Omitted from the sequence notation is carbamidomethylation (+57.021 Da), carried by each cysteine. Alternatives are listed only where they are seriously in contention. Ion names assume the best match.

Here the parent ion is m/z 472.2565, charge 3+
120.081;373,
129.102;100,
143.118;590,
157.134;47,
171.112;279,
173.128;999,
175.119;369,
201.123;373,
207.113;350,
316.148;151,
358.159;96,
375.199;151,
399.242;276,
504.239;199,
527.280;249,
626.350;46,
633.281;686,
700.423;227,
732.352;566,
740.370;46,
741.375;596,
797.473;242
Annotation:
- y1 +R, 175.12
- y3 +AE, 375.20
- y4 +E, 504.24
- y5 +E, 633.28
- y6 +V, 732.35
- b2 +AV, 171.11
- a2, 143.12
- int. VEE, 358.16
Top candidate: AVALNTLVEEAER (99%)
PTMs: none | Elemental formula: C60H103N17O22 | Calculated mass: 1413.7464 Da | Explained intensity: 42% | Backbone bonds with an ion: 6 of 12 | Source protein: GTP cyclohydrolase 1 type 2 homolog (ybgI, Q88NB0) | Protein positions: 2-14 | Protein's organism: Pseudomonas putida | Observed mass: 1413.748 Da | Order taken from the database: A1-V2, A3-L7, A11-E12

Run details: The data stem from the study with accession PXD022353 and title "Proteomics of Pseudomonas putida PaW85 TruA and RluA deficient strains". The material is from Pseudomonas putida KT2440. Sample conditions: strain: PaW85 (KT2440 isogenic); material: whole cells; genotype: wild type; medium: M9 glucose + casamino acids; time: mid-log phase. The proteins were cleaved with trypsin. Run on LTQ Orbitrap XL.